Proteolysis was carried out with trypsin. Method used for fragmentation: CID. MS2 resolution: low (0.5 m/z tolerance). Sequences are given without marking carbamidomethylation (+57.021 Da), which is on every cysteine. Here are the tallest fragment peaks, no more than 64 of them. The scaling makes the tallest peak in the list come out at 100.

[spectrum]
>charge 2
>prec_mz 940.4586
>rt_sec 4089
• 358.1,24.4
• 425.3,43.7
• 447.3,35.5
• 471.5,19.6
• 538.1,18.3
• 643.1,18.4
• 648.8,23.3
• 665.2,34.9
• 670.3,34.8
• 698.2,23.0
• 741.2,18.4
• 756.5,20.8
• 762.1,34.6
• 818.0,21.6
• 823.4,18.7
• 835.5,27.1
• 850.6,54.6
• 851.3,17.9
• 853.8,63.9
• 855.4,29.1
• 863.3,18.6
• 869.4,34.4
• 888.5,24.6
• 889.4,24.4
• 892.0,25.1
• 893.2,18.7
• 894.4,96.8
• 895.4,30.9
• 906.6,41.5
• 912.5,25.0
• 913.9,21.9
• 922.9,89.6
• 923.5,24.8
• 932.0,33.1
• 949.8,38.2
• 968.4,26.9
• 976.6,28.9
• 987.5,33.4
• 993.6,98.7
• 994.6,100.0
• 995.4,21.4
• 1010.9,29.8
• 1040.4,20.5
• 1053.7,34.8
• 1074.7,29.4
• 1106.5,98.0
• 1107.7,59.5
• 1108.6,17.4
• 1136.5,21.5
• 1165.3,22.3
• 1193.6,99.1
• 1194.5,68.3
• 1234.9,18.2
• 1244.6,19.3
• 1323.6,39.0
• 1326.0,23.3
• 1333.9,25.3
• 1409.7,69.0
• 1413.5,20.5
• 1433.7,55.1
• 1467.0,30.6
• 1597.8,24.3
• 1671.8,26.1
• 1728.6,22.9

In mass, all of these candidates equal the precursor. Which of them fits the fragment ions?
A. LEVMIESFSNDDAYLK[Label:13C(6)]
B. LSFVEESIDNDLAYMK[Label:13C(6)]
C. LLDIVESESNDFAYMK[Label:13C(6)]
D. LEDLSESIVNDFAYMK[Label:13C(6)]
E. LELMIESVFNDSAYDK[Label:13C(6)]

D: LEDLSESIVNDFAYMK[Label:13C(6)]. Matched fragment ions of the b and y series: 2 for A, 2 for B, 4 for C, 11 for D and 1 for E.

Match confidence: near certain
Assignments: b3 358.1; y3 447.3; b4 471.5; b7-18 756.5; y13^2+ 762.1; y7 894.4; y7 13C 895.4; b9-18 968.4; y8 993.6; y9 1106.5; y9 13C 1107.7; y10 1193.6; y10 13C 1194.5; y12 1409.7; b13 1433.7